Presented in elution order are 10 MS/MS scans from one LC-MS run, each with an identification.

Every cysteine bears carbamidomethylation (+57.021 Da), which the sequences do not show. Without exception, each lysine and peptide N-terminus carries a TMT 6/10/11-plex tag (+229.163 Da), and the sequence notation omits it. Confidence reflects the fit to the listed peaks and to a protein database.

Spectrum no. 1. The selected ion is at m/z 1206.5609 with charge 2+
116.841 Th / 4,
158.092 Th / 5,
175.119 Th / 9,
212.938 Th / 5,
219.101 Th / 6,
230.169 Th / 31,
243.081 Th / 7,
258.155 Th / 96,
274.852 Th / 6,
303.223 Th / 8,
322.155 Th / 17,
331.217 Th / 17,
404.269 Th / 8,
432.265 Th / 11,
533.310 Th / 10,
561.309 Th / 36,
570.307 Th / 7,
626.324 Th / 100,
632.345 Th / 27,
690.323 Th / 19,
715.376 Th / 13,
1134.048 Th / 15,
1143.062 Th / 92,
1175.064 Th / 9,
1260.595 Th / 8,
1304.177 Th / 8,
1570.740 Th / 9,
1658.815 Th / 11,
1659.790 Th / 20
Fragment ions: 175.119 y1 +R, 322.155 y2 +M[Oxidation], 690.323 y6, 331.217 b1 +T, 432.265 b2 +T, 561.309 b3 +E, 632.345 b4 +A, 158.092 y1-NH3, 258.155 y2-CH4SO, 626.324 y6-CH4SO, 1260.595 b12-CH4SO, 1658.815 b16-CH4SO, 303.223 a1, 404.269 a2, 533.310 a3, 230.169 intact tag
Peptide candidates: {"TTEAM[Oxidation]GTGSGEGLLGDGPVDM[Oxidation]R": 0.90}

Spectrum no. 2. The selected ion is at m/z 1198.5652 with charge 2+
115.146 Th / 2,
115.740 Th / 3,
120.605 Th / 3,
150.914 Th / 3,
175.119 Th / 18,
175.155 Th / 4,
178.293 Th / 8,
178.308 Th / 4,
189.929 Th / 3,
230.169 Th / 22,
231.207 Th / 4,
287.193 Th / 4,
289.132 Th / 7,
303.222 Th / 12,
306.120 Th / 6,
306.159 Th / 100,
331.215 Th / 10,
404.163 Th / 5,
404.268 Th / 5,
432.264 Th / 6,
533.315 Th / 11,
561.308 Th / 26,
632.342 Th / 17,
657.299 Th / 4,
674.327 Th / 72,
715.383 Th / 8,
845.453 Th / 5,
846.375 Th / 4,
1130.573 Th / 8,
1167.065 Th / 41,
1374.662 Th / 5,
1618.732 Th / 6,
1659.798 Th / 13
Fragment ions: 175.119 y1 +R, 306.159 y2 +M, 674.327 y6, 846.375 y8 +GD, 331.215 b1 +T, 432.264 b2 +T, 561.308 b3 +E, 632.342 b4 +A, 289.132 y2-NH3, 404.163 y3-NH3, 657.299 y6-NH3, 715.383 b5-CH4SO, 303.222 a1, 404.268 a2, 533.315 a3, 230.169 intact tag
Peptide candidates: {"TTEAM[Oxidation]GTGSGEGLLGDGPVDMR": 0.90}

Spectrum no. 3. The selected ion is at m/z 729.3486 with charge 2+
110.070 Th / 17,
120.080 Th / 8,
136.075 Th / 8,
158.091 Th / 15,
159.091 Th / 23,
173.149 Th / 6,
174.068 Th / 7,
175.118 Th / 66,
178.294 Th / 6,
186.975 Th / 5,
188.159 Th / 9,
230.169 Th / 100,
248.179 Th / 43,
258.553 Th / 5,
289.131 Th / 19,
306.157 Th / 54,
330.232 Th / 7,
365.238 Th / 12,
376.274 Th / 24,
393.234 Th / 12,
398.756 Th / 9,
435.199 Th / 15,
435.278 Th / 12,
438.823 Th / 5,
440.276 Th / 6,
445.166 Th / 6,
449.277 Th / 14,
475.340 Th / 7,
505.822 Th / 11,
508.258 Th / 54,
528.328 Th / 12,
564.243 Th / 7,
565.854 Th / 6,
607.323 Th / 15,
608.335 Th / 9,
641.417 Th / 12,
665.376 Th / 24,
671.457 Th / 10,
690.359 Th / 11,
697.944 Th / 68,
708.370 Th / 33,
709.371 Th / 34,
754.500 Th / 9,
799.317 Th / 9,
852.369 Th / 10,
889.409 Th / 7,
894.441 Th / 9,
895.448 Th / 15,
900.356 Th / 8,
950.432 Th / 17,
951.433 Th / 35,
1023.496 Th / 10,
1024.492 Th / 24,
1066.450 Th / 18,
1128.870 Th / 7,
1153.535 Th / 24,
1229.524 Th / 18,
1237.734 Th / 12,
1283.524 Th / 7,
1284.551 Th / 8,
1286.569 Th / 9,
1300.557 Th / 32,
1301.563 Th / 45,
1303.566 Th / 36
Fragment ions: 175.118 y1 +R, 306.157 y2 +M, 435.199 y3 +E, 564.243 y4 +E, 950.432 y7 +VTW, 393.234 b1 +Y, 508.258 b2 +D, 607.323 b3 +V, 708.370 b4 +T, 894.441 b5 +W, 1023.496 b6 +E, 158.091 y1-NH3, 289.131 y2-NH3, 690.359 b4-H2O, 365.238 a1, 445.166 int. WEE, 136.075 immonium Y, 159.091 immonium W, 230.169 intact tag
Peptide candidates: {"YDVTWEEMR": 0.99}

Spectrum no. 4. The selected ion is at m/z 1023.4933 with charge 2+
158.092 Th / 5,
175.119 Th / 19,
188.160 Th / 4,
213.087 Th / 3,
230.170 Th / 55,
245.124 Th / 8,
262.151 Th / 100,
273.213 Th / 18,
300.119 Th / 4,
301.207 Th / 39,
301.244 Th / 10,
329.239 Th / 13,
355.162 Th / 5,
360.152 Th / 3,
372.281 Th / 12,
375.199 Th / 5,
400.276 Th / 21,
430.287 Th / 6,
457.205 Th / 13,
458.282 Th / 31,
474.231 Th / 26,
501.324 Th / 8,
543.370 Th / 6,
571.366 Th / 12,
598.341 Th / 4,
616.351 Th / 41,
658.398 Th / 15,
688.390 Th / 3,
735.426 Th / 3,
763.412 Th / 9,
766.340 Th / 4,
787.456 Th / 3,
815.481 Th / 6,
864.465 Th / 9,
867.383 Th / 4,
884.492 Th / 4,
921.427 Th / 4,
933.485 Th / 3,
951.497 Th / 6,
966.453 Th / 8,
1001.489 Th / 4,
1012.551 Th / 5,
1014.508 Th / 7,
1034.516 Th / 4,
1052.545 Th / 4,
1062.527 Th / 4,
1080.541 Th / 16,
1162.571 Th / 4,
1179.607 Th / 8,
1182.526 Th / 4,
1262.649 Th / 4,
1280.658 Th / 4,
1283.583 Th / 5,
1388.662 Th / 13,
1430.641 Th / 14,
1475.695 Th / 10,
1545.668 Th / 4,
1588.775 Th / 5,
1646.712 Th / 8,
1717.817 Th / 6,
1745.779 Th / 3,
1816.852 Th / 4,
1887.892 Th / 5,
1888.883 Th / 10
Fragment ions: 175.119 y1 +R, 262.151 y2 +S, 474.231 y4 +PD, 766.340 y6 +YE, 867.383 y7 +T, 966.453 y8 +V, 1182.526 y10 +SE, 1283.583 y11 +T, 1430.641 y12 +F, 1545.668 y13 +D, 1646.712 y14 +T, 1745.779 y15 +V, 301.207 b1 +A, 400.276 b2 +V, 501.324 b3 +T, 616.351 b4 +D, 763.412 b5 +F, 864.465 b6 +T, 951.497 b7 +S, 1080.541 b8 +E, 1179.607 b9 +V, 1280.658 b10 +T, 158.092 y1-NH3, 245.124 y2-NH3, 360.152 y3-NH3, 457.205 y4-NH3, 598.341 b4-H2O, 933.485 b7-H2O, 1062.527 b8-H2O, 1262.649 b10-H2O, 273.213 a1, 372.281 a2, 735.426 a5, 1052.545 a8, 213.087 int. PD, 300.119 int. PDS, 230.170 intact tag
Peptide candidates: {"AVTDFTSEVTYEPDSR": 0.99}
Probably co-isolated: VEISPEQLSAASTEAER (2+, m/z 1023.53): 375.199 y3, 458.282 b2, 571.366 b3, 658.398 b4, 884.492 b6, 921.427 y9, 1012.551 b7, 1034.516 y10, 1162.571 y11, 1388.662 y13, 1475.695 y14, 1588.775 y15, 1717.817 y16

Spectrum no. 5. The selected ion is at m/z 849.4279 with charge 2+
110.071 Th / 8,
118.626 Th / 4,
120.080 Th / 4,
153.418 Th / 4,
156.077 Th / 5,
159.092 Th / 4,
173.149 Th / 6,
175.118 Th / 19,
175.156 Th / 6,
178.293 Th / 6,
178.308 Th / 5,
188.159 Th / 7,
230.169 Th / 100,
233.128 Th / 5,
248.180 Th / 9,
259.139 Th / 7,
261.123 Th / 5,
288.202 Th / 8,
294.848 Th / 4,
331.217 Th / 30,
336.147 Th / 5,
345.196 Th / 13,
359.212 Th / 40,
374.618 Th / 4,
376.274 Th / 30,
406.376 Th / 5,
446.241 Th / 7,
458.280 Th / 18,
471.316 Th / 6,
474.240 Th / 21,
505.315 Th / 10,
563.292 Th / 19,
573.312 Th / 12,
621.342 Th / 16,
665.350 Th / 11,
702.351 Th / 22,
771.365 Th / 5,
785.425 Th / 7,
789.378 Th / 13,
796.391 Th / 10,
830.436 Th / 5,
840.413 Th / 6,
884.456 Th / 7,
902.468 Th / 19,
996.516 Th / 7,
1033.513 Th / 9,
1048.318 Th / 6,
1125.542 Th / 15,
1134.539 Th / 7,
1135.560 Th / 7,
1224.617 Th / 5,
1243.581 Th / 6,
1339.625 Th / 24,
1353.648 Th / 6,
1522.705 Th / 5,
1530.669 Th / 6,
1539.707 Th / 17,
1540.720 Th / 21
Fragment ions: 376.274 y1 +K, 505.315 y2 +E, 665.350 y3 +C, 796.391 y4 +M, 996.516 y6 +SL, 1125.542 y7 +E, 1224.617 y8 +V, 1353.648 y9 +E, 345.196 b1 +D, 474.240 b2 +E, 573.312 b3 +V, 702.351 b4 +E, 789.378 b5 +S, 902.468 b6 +L, 1033.513 b7 +M, 771.365 b5-H2O, 884.456 b6-H2O, 446.241 a2, 840.413 parent-H2O 2+, 230.169 intact tag
Peptide candidates: {"DEVESLMCEK": 0.99}

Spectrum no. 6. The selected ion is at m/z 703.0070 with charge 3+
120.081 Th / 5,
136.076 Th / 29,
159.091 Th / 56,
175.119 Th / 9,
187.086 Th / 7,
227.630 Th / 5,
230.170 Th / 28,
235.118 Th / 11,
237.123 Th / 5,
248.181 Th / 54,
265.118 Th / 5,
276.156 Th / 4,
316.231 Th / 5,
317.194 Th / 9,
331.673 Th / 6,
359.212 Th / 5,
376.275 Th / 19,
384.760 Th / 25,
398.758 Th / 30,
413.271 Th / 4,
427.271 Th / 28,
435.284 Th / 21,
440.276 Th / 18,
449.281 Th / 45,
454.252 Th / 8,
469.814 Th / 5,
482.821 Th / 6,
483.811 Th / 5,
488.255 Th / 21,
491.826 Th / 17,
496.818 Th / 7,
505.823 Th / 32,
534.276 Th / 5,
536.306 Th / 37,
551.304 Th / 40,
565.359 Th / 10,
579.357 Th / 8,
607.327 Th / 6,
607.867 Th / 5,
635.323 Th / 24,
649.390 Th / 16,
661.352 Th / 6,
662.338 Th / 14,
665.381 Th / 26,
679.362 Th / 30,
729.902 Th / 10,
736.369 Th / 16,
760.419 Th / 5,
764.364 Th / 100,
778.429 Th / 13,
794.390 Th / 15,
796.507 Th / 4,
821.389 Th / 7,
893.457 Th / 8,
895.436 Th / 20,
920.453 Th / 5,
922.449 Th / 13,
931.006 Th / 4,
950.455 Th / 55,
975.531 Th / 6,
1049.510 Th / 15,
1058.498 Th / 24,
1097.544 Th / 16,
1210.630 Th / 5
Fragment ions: 175.119 y1 +R, 317.194 y3 +AA, 454.252 y4 +H, 227.630 y4 2+, 551.304 y5 +P, 276.156 y5 2+, 679.362 y6 +Q, 794.390 y7 +D, 895.436 y8 +T, 1058.498 y9 +Y, 359.212 b1 +E, 488.255 b2 +E, 635.323 b3 +F, 764.364 b4 +E, 1049.510 b6 +WV, 534.276 y5-NH3, 662.338 y6-NH3, 331.673 y6-NH3 2+, 607.327 a3, 736.369 a4, 235.118 int. PH, 237.123 int. YT-CO, 265.118 int. YT, 120.081 immonium F, 136.076 immonium Y, 159.091 immonium W, 230.170 intact tag
Peptide candidates: {"EEFEWVYTDQPHAAR": 0.99}

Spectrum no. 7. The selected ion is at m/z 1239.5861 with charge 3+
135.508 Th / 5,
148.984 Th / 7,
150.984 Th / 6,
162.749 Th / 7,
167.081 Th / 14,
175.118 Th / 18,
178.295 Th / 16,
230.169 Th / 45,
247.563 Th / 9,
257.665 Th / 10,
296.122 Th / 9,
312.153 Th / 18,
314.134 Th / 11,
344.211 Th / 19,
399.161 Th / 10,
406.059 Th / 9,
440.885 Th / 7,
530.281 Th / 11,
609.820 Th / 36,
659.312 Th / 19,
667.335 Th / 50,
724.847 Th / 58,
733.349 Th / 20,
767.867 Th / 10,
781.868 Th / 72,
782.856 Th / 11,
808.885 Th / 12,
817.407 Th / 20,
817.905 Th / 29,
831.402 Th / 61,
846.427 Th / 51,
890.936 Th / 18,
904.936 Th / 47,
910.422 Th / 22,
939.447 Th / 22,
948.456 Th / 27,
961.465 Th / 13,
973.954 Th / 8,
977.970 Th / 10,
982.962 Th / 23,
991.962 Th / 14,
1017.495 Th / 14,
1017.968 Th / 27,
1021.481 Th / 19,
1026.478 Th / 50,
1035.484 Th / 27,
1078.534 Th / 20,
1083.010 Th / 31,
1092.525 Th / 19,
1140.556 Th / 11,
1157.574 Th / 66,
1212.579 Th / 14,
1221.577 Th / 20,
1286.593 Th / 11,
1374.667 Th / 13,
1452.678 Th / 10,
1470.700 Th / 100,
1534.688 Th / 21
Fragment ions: 175.118 y1 +R, 910.422 y8, 1221.577 y11 +PVD, 1534.688 y14 +PSE, 767.867 y14 2+, 344.211 b1 +N, 530.281 b3 +GE, 659.312 b4 +E, 609.820 b7 2+ +SKD, 667.335 b8 2+ +D, 724.847 b9 2+ +D, 781.868 b10 2+ +N, 831.402 b11 2+ +V, 904.936 b12 2+ +F, 948.456 b13 2+ +S, 991.962 b14 2+ +S, 1035.484 b15 2+ +S, 1140.556 b17 2+ +LP, 733.349 y7-CH4SO, 846.427 y8-CH4SO, 1157.574 y11-CH4SO, 1470.700 y14-CH4SO, 939.447 b13-H2O 2+, 982.962 b14-H2O 2+, 1026.478 b15-H2O 2+, 1083.010 b16-H2O 2+, 296.122 int. PSE-H2O, 312.153 int. PVD, 314.134 int. PSE, 230.169 intact tag
Peptide candidates: {"NGEESKDDDNVFSSSLPSEPVDISTAM[Oxidation]SER": 0.99}

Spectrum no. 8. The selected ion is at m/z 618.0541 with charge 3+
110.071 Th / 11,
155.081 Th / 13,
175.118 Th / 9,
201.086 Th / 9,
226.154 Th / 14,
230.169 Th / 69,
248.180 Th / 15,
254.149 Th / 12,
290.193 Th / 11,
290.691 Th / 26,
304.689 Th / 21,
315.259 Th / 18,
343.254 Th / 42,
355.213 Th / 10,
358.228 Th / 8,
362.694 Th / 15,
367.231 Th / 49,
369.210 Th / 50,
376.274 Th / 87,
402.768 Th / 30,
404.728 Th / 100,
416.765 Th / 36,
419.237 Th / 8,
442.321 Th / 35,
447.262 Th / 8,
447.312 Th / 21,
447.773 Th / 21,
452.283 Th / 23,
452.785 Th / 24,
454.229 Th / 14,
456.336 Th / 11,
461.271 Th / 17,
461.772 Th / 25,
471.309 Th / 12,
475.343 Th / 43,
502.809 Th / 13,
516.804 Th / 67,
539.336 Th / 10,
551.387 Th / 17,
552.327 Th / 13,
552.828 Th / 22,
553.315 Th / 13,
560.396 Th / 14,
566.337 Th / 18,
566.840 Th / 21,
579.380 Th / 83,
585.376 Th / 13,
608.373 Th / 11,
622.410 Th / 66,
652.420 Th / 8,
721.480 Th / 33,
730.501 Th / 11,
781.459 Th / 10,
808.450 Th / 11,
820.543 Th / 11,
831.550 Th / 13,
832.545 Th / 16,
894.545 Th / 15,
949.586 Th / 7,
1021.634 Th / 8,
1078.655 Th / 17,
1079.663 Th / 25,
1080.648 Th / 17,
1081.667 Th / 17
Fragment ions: 376.274 y1 +K, 475.343 y2 +V, 622.410 y3 +F, 721.480 y4 +V, 820.543 y5 +V, 949.586 y6 +E, 343.254 b1 +L, 442.321 b2 +V, 579.380 b3 +H, 290.193 b3 2+, 367.231 b5 2+ +PG, 416.765 b6 2+ +V, 452.283 b7 2+ +A, 516.804 b8 2+ +E, 566.337 b9 2+ +V, 358.228 b5-H2O 2+, 315.259 a1, 551.387 a3, 155.081 int. PG, 201.086 int. AE, 254.149 int. PGV, 454.229 int. PGVAE, 110.071 immonium H, 230.169 intact tag, 452.785 b7 2+ isotope, 566.840 b9 2+ isotope
Peptide candidates: {"LVHPGVAEVVFVK": 0.99}

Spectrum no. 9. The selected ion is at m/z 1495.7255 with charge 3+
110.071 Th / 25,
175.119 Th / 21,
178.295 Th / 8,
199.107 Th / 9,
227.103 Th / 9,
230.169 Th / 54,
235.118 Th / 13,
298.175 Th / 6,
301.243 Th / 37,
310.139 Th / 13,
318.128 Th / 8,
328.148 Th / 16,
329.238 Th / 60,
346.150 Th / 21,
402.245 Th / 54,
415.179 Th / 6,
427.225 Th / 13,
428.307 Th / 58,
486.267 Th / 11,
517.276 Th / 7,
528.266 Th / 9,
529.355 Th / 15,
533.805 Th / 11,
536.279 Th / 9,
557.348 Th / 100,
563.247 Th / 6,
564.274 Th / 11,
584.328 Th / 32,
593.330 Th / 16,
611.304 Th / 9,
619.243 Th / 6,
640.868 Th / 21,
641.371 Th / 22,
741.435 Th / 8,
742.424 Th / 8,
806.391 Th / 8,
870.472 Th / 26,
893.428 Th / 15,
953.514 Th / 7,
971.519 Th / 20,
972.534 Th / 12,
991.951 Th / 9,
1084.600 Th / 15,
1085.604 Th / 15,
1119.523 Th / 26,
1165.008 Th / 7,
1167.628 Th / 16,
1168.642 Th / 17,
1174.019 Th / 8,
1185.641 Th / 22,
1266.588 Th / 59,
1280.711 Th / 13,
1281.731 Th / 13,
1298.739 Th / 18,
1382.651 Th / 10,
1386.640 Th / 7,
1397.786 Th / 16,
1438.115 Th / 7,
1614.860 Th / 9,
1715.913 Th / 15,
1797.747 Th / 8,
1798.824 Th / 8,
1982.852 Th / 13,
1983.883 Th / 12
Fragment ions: 175.119 y1 +R, 402.245 y3 +VQ, 517.276 y4 +D, 806.391 y7 +STT, 893.428 y8 +S, 1119.523 y10 +PE, 1266.588 y11 +F, 329.238 b1 +V, 428.307 b2 +V, 557.348 b3 +E, 741.435 b5 +PS, 870.472 b6 +E, 971.519 b7 +T, 1084.600 b8 +L, 1185.641 b9 +T, 1298.739 b10 +I, 1397.786 b11 +V, 953.514 b7-H2O, 1167.628 b9-H2O, 1280.711 b10-H2O, 301.243 a1, 529.355 a3, 199.107 int. TP, 227.103 int. EP, 235.118 int. HP, 310.139 int. ETP-H2O, 318.128 int. SET, 328.148 int. ETP, 415.179 int. PSET, 528.266 int. PSETL, 564.274 int. PTEVH, 110.071 immonium H, 230.169 intact tag, 1085.604 b8 isotope
Peptide candidates: {"VVEPSETLTIVSETPTEVHPEPSPSTMDFPESSTTDVQR": 0.90}

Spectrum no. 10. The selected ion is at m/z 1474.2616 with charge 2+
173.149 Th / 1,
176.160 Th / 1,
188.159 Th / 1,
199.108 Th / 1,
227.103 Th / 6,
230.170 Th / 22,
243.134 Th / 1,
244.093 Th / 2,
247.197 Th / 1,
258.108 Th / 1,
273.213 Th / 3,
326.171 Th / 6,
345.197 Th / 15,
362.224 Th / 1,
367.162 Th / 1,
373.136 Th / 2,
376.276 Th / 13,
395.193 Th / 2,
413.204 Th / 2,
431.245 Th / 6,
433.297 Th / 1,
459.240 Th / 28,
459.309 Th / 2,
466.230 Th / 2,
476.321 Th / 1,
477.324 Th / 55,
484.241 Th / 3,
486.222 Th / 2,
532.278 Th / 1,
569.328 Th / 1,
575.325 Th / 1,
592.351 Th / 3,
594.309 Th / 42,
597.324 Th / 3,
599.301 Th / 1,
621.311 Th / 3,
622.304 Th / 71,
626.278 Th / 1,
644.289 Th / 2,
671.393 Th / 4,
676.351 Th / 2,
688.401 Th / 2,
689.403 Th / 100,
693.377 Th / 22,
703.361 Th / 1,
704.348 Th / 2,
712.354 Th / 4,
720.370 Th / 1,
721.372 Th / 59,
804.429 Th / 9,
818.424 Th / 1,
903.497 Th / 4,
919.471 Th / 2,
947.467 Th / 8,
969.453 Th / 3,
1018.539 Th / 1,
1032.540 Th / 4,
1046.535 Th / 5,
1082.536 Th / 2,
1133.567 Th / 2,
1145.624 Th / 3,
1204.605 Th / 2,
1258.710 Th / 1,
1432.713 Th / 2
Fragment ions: 376.276 y1 +K, 477.324 y2 +T, 592.351 y3 +D, 689.403 y4 +P, 804.429 y5 +D, 903.497 y6 +V, 1032.540 y7 +E, 1145.624 y8 +I, 1258.710 y9 +I, 345.197 b1 +D, 459.240 b2 +N, 622.304 b3 +Y, 721.372 b4 +V, 818.424 b5 +P, 947.467 b6 +E, 1046.535 b7 +V, 1133.567 b8 +S, 1204.605 b9 +A, 1432.713 b11 +LD, 459.309 y2-H2O, 575.325 y3-NH3, 671.393 y4-H2O, 703.361 b4-H2O, 704.348 b4-NH3, 431.245 a2, 594.309 a3, 693.377 a4, 919.471 a6, 1018.539 a7, 199.108 int. PE-CO, 227.103 int. PE, 243.134 int. EI, 244.093 int. DQ, 258.108 int. QE, 326.171 int. VPE, 373.136 int. DQE, 413.204 int. PEVS, 484.241 int. PEVSA, 486.222 int. LDQE, 597.324 int. PEVSAL, 230.170 intact tag
Peptide candidates: {"DNYVPEVSALDQEIIEVDPDTK": 0.99}

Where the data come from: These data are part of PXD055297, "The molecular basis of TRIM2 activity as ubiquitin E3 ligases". The study covers Homo sapiens and Mus musculus. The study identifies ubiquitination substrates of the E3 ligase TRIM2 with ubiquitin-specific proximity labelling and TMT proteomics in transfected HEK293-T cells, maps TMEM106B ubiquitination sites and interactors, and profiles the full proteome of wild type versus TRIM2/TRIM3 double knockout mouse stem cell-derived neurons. Protein digestion was performed with trypsin. Frag. method: HCD.